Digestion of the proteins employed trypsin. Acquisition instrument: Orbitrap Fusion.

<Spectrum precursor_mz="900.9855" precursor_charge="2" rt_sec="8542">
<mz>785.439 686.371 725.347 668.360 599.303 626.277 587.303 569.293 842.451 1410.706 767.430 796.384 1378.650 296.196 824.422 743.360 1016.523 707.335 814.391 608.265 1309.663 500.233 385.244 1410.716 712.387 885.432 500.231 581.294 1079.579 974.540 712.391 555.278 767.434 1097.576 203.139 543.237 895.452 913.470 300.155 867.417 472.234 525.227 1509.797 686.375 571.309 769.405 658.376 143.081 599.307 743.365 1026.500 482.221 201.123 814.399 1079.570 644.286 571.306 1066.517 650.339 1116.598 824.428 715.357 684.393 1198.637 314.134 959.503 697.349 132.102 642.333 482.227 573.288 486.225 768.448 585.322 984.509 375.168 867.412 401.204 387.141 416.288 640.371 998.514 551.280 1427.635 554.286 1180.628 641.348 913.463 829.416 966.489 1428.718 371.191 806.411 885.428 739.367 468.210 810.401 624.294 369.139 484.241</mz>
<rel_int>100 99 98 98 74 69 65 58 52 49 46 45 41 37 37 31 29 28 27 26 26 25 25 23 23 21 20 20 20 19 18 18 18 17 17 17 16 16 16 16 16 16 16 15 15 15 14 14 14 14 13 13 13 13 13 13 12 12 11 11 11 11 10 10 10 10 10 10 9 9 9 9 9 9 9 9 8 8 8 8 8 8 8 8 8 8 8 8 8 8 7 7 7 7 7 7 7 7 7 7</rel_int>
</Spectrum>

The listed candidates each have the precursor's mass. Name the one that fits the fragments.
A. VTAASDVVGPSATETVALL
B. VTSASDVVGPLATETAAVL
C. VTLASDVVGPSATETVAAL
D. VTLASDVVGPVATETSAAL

Choice C (VTLASDVVGPSATETVAAL).

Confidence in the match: 99%
Matched peaks:
- 132.102: y(1)
- 201.123: b(2)
- 203.139: y(2)
- 296.196: b(3)-H2O
- 371.191: internal-DVVG
- 385.244: b(4)
- 401.204: internal-SDVV
- 569.293: b(6)-H2O
- 585.322: y(6)-H2O
- 587.303: b(6)
- 658.376: a(7)
- 668.360: b(7)-H2O
- 686.371: b(7)
- 767.430: b(8)-H2O
- 785.439: b(8)
- 959.503: y(10)
- 998.514: y(11)-H2O
- 1016.523: y(11)
- 1079.570: b(12)-H2O
- 1097.576: b(12)
- 1180.628: b(13)-H2O
- 1198.637: b(13)
- 1309.663: b(14)-H2O
- 1410.716: b(15)-H2O
- 1428.718: b(15)